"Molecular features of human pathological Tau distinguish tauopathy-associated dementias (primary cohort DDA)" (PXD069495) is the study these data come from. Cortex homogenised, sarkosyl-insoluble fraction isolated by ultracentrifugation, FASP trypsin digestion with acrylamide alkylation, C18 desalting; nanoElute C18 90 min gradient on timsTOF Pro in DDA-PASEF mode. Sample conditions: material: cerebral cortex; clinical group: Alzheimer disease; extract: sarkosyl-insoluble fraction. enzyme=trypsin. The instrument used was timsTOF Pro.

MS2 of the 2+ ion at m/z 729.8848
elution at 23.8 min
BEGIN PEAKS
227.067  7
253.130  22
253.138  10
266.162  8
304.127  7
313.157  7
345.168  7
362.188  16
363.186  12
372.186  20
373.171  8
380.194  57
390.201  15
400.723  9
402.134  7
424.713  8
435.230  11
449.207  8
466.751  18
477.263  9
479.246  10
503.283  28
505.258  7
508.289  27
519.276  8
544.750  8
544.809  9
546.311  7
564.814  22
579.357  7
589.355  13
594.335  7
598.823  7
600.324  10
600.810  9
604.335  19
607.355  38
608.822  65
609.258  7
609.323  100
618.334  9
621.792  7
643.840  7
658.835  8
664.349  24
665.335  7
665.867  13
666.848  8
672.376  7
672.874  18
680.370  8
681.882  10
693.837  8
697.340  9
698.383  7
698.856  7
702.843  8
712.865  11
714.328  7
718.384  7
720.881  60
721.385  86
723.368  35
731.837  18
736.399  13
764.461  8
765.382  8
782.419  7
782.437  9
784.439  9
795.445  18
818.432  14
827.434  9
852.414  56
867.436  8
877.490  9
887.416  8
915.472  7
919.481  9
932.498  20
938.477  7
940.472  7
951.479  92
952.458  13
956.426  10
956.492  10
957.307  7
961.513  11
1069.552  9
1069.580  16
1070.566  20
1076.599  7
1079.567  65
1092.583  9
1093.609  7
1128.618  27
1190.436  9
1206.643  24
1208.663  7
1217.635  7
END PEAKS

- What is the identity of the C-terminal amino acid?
  Residue: lysine (K).

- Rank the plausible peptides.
  ELHKVEGYIQDK
Probability: 0.99

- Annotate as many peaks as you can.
  951.479 [y8] | 721.385 [parent-H2O²⁺ isotope] | 608.822 [y10²⁺] | 1079.567 [y9] | 720.881 [parent-H2O²⁺] | 380.194 [b3] | 852.414 [y7] | 607.355 [b5] | 723.368 [y6] | 503.283 [y4] | 508.289 [b4] | 372.186 [y3-H2O] | 362.188 [y6²⁺] | 1069.580 [b9] | 390.201 [y3] | 736.399 [b6] | 589.355 [b5-H2O] | 956.492 [b8] | 449.207 [internal-VEGY] | 373.171 [y3-NH3] | 938.477 [b8-H2O] | 718.384 [b6-H2O]

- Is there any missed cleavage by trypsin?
  1, namely after K4.

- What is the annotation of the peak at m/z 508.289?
  mz=508.289; ion=b4; description=the first 4 residues (ELHK), charge 1+

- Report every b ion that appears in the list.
  b3, b4, b5, b6, b8 and b9.

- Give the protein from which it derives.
  Oxysterol-binding protein-related protein 1 (OSBPL1A, Q9BXW6), residues 752 to 763.